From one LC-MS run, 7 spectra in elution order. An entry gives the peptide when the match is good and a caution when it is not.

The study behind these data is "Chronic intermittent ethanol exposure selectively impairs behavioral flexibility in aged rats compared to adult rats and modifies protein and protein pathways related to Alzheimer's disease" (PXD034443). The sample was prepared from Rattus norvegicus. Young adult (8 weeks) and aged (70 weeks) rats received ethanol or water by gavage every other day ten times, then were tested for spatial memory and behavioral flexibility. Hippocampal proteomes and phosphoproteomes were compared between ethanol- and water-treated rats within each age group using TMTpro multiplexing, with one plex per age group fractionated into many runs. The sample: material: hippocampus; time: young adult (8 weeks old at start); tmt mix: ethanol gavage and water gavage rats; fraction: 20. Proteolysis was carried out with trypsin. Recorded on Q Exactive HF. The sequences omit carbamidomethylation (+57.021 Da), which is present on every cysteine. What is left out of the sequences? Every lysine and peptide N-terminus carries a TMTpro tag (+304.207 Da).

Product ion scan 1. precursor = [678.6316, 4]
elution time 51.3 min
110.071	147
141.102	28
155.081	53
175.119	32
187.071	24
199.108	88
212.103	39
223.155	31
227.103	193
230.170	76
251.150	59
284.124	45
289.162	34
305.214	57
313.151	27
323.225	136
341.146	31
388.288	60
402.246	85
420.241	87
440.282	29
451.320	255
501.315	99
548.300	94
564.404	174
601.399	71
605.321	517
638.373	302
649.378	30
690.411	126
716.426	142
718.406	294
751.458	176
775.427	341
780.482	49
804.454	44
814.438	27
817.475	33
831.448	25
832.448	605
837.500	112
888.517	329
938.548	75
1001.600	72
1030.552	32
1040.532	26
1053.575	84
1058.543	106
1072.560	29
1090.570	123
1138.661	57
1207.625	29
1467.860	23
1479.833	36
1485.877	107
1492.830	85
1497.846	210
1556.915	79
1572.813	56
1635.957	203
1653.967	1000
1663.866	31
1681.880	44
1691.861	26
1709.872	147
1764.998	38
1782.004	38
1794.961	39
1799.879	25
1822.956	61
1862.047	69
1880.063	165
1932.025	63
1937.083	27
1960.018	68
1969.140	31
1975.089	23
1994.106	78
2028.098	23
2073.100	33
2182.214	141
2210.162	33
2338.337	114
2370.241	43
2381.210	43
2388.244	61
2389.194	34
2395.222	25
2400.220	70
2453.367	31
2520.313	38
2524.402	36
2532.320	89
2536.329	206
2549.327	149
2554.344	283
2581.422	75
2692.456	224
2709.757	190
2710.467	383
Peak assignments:
451.320	y1+ +K
564.404	y2+ +L
780.482	y4+ +TD
837.500	y5+ +G
938.548	y6+ +T
1053.575	y7+ +D
1485.877	y8+ +K
1556.915	y9+ +A
1653.967	y10+ +P
1880.063	y12+ +PE
1937.083	y13+ +G
1994.106	y14+ +G
420.241	b1+ +N[Deamidated]
548.300	b2+ +Q
605.321	b3+ +G
718.406	b4+ +L
775.427	b5+ +G
832.448	b6+ +G
1058.543	b8+ +PE
1932.025	b14+
1467.860	y8-H2O+
1635.957	y10-H2O+
1764.998	y11-H2O+
1862.047	y12-H2O+
814.438	b6-H2O+
1040.532	b8-H2O+
690.411	a4+
804.454	a6+
1030.552	a8+
155.081	int. GP
199.108	int. PE-CO
212.103	int. GGP
227.103	int. PE
284.124	int. GPE
341.146	int. GGPE
601.399	int. PAK
716.426	int. PAKD
817.475	int. PAKDT
305.214	cleaved tag
Sequence: N[Deamidated]QGLGGPEPAKDTGTDLK (confidence 98%)

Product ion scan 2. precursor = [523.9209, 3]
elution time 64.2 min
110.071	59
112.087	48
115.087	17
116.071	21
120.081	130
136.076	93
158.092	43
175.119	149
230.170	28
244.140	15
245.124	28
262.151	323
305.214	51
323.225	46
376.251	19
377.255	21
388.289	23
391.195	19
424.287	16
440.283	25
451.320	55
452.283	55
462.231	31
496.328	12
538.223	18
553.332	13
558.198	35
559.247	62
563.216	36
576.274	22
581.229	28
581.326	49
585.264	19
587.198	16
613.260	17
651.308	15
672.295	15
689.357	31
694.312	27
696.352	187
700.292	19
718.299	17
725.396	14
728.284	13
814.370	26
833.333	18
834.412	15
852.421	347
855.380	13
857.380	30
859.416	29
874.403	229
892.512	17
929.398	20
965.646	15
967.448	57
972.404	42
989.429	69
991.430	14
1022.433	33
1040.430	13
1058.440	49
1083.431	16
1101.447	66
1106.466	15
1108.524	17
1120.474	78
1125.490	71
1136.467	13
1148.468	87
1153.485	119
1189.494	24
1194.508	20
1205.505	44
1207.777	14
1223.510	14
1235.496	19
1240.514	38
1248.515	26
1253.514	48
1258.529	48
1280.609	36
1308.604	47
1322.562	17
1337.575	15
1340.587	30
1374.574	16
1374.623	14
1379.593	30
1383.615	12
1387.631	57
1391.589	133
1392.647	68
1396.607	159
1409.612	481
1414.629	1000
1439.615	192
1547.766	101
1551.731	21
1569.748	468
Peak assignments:
175.119	y1+ +R
262.151	y2+ +S
391.195	y3+ +E
462.231	y4+ +A
576.274	y5+ +N
689.357	y6+ +L
852.421	y7+ +Y
989.429	y8+ +D[Cation:Na]
452.283	b1+ +F
581.326	b2+ +E
1108.524	b6+
1308.604	b8+ +AE
158.092	y1-NH3+
244.140	y2-H2O+
245.124	y2-NH3+
559.247	y5-NH3+
834.412	y7-H2O+
972.404	y8-NH3+
1101.447	y9-NH3+
424.287	a1+
553.332	a2+
1280.609	a8+
1569.748	parent+
112.087	immonium R-NH3
120.081	immonium F
136.076	immonium Y
305.214	cleaved tag
Sequence: FEDYLNAESR + a sodium ion in place of a proton (+21.982 Da) (site open) (confidence 90%)

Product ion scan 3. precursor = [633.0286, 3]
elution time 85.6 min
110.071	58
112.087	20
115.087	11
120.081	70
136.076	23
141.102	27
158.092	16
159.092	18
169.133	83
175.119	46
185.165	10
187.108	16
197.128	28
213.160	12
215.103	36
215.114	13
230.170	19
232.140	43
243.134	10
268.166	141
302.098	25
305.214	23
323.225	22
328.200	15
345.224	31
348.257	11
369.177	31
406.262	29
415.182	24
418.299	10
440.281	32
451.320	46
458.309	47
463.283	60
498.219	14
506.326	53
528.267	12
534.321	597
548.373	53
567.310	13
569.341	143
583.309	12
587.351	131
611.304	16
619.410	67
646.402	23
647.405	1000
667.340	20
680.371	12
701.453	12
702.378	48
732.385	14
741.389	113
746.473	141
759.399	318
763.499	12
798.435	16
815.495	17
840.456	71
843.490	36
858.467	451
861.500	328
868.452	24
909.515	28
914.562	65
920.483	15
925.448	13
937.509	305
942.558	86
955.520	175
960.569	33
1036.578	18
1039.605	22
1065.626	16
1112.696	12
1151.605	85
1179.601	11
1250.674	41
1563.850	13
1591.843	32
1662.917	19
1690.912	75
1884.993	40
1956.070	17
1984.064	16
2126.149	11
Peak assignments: none made
Sequence: unknown

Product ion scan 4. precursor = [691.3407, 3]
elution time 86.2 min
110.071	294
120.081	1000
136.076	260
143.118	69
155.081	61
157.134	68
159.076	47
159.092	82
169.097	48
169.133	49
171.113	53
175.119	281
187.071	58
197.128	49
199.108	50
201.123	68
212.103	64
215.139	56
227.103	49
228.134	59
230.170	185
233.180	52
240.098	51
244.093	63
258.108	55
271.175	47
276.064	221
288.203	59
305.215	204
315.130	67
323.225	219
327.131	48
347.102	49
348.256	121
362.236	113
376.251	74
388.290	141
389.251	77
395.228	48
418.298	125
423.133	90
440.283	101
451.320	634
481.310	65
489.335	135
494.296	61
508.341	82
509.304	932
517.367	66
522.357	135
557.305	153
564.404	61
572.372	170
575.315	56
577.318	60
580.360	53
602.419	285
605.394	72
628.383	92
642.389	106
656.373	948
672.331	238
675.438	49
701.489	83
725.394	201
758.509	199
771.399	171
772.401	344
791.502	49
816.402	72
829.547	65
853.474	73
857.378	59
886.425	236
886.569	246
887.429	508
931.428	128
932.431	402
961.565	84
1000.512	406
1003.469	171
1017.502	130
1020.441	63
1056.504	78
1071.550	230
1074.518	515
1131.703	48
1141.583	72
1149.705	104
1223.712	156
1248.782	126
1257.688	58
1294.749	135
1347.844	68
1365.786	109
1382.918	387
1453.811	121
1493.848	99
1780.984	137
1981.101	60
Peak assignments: none made
Sequence: unknown

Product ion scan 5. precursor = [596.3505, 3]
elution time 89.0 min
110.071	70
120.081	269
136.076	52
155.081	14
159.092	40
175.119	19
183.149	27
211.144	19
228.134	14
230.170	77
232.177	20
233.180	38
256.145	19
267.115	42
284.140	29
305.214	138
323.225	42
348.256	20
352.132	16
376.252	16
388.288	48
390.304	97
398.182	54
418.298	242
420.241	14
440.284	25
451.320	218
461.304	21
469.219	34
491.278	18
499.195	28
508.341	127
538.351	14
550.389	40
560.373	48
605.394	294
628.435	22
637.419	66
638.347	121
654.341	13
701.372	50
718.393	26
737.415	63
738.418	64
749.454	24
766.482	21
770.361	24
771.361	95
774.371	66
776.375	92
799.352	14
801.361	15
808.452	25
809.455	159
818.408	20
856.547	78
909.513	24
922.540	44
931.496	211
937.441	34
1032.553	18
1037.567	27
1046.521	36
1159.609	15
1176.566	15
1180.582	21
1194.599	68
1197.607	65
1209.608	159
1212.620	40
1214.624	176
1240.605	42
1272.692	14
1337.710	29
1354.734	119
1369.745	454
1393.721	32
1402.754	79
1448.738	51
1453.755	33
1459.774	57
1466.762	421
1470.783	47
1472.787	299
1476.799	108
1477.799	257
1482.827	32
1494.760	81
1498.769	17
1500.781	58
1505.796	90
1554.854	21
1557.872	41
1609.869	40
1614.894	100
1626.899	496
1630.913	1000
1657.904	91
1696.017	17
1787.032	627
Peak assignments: none made
Sequence: no reliable match

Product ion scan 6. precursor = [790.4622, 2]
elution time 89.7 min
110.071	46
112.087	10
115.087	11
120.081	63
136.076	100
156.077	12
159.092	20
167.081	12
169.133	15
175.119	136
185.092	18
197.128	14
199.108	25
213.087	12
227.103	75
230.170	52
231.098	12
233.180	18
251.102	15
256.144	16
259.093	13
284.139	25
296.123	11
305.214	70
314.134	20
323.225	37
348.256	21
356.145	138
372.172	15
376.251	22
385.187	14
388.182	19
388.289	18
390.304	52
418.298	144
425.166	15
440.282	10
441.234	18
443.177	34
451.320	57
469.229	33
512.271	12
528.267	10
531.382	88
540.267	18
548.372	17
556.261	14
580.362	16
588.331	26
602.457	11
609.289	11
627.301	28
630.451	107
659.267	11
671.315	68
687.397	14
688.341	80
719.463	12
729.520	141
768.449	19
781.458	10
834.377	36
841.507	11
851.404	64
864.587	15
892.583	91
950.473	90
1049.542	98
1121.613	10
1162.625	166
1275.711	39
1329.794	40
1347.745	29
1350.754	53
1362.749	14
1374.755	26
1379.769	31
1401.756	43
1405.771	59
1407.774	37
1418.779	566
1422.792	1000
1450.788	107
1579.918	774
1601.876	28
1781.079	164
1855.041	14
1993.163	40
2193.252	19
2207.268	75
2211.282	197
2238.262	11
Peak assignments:
175.119	y1+ +R
688.341	y5+
851.404	y6+ +Y
950.473	y7+ +V
1049.542	y8+ +V
1162.625	y9+ +L
418.298	b1+ +L
531.382	b2+ +L
630.451	b3+ +V
729.520	b4+ +V
892.583	b5+ +Y
388.182	y3-NH3+
671.315	y5-NH3+
834.377	y6-NH3+
390.304	a1+
602.457	a3+
864.587	a5+
781.458	parent-H2O++
1579.918	parent+
385.187	int. PWT
112.087	immonium R-NH3
136.076	immonium Y
159.092	immonium W
305.214	cleaved tag
Sequence: LLVVYPWTQ[Deamidated]R (confidence 98%)

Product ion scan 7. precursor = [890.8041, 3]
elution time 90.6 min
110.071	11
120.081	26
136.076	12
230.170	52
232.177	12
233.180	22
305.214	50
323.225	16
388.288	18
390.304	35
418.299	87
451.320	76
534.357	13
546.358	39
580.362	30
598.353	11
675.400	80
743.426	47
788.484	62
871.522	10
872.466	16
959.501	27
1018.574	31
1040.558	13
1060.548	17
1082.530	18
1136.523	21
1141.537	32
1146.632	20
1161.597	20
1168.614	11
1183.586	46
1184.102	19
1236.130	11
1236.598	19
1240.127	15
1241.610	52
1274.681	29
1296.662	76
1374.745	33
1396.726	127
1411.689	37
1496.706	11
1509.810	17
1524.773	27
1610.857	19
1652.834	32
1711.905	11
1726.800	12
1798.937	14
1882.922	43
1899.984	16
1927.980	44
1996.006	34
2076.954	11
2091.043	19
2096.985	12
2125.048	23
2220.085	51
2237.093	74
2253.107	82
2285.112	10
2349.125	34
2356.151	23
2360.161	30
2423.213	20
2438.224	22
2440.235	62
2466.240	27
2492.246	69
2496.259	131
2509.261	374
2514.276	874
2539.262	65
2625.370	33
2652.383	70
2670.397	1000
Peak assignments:
451.320	y1+ +K
580.362	y2+ +E
743.426	y3+ +Y
872.466	y4+ +E
959.501	y5+ +S
1060.548	y6+ +T
1161.597	y7+ +T
1274.681	y8+ +I
1411.689	y9+ +D[Cation:Na]
1524.773	y10+ +L
1652.834	y11+ +Q
1882.922	y13+ +TE
1996.006	y14+ +I
2125.048	y15+ +E
2253.107	y16+ +Q
418.299	b1+ +I
546.358	b2+ +Q
675.400	b3+ +E
788.484	b4+ +I
1018.574	b6+ +TE
1146.632	b7+ +Q
1396.726	b9+ +LD[Cation:Na]
1509.810	b10+ +I
1610.857	b11+ +T
1711.905	b12+ +T
1798.937	b13+ +S
1927.980	b14+ +E
2091.043	b15+ +Y
2220.085	b16+ +E
871.522	b5-H2O+
390.304	a1+
1899.984	a14+
2670.397	parent+
136.076	immonium Y
305.214	cleaved tag
Sequence: IQEITEQLDITTSEYEK with a sodium ion in place of a proton (+21.982 Da); the site is not settled (confidence 90%)